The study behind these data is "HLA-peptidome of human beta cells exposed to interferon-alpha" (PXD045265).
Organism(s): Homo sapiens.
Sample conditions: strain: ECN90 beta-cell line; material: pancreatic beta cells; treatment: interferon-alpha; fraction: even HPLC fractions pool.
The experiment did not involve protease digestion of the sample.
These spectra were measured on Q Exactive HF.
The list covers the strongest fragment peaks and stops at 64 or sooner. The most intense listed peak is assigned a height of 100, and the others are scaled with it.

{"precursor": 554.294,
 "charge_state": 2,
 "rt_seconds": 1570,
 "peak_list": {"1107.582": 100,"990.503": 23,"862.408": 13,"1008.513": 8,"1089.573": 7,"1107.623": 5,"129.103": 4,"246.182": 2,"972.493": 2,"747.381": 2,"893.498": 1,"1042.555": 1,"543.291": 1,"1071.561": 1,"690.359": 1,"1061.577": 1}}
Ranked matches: {"REKEFGDKV": 0.99}
Modified residues: none
Formula: C48H78N14O16
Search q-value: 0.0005
Protein's organism: Homo sapiens
Residues the ladder does not order: R1-E4
Interpreted peaks: precursor (1107.582), b8 (990.503), b7 (862.408), y2 (246.182), b8-H2O (972.493), b6 (747.381), b4 (543.291), b5 (690.359)